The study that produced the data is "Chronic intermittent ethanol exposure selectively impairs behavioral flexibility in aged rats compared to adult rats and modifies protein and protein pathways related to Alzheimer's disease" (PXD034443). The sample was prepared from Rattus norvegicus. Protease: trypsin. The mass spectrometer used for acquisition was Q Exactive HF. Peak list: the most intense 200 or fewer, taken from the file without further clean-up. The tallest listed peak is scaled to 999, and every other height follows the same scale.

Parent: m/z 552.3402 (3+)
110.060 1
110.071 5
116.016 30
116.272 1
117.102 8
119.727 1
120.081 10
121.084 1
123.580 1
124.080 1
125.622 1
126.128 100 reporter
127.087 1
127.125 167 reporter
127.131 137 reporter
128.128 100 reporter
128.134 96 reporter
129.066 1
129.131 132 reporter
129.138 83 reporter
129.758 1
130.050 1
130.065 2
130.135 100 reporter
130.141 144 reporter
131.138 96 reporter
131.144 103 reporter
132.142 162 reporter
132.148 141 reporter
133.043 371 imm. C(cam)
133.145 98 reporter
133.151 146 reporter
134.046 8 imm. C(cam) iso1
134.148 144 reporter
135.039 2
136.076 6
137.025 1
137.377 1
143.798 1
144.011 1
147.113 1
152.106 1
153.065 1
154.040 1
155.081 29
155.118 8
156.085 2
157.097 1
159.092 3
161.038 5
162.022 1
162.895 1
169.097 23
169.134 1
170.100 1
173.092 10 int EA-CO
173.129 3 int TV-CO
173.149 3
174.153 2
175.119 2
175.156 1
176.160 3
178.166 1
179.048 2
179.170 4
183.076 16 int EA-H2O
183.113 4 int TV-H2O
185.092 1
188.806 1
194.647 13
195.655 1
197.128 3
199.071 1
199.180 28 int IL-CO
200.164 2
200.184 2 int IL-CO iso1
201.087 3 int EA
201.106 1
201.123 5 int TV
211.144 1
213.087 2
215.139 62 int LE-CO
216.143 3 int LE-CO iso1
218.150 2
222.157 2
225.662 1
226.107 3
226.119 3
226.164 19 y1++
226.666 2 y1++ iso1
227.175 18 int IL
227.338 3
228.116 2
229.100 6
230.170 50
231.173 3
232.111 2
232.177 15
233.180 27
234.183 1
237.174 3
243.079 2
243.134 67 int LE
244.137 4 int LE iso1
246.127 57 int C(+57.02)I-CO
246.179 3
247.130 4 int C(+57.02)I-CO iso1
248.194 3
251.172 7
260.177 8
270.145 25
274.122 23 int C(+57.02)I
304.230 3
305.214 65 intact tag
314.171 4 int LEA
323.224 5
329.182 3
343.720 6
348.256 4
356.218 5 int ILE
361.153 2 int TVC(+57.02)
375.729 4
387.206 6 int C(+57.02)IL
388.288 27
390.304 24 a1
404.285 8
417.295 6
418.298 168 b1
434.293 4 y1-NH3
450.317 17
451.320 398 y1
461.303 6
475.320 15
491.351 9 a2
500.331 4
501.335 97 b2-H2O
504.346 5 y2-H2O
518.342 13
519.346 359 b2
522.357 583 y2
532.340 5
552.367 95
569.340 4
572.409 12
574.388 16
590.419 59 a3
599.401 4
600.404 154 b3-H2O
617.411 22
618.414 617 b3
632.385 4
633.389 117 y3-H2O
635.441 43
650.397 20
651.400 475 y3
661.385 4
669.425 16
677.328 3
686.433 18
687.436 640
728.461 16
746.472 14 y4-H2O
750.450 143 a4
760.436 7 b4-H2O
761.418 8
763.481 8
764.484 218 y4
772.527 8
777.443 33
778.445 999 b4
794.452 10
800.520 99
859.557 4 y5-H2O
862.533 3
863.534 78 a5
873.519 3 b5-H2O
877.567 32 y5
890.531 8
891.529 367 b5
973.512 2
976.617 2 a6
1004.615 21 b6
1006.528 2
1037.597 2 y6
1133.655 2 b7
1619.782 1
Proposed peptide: (+304.21)-LTVC(+57.02)ILEAK(+304.21)
Confidence: near certain, 99%
Precursor error: +0.2 ppm
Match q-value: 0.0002
Protein's organism: Rattus norvegicus
Neutral mass: 1653.999 Da
Stretches of unproven order: none